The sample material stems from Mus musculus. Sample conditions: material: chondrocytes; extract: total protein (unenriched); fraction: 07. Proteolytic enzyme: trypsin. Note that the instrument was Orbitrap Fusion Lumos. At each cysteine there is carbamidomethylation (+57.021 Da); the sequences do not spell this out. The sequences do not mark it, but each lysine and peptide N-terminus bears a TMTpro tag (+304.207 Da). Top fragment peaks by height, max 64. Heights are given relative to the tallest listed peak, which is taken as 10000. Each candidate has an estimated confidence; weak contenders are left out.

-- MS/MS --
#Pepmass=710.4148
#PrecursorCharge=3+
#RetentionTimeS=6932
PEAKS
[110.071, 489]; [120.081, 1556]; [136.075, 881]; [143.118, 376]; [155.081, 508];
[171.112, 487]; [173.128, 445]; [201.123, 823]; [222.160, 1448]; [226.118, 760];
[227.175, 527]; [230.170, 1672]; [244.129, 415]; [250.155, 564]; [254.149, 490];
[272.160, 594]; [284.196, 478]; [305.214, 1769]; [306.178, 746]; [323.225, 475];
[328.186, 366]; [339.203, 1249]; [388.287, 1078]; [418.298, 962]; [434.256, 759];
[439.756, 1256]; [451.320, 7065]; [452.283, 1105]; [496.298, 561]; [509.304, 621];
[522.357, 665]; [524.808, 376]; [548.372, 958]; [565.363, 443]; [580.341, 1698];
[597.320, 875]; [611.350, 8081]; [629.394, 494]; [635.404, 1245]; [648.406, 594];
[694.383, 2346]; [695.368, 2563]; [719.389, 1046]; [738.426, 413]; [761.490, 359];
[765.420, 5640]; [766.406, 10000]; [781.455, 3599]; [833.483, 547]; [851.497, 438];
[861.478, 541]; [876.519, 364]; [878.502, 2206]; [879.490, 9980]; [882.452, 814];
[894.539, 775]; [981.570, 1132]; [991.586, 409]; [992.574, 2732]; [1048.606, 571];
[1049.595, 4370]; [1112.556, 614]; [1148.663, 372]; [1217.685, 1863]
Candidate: FGAN[Deamidated]AILGVSLAVCK
ID confidence: 0.80
Next best: anything else (0.20)
Ion assignments: 120.08 F immonium; 143.12 int. LG-CO; 171.11 int. LG; 173.13 int. SL-CO; 201.12 int. SL; 226.12 int. GVS-H2O; 227.18 int. IL; 244.13 int. GVS; 254.15 int. SLA-H2O; 272.16 int. SLA; 284.20 int. ILG; 305.21 tag ion; 306.18 y(2)++; 451.32 y(1); 452.28 b(1); 509.30 b(2); 580.34 b(3); 611.35 y(2); 695.37 b(4); 766.41 b(5); 781.46 y(4); 851.50 a(6); 861.48 b(6)-H2O; 879.49 b(6); 894.54 y(5); 981.57 y(6); 992.57 b(7); 1049.60 b(8); 1148.66 b(9); 1217.69 b(10)-H2O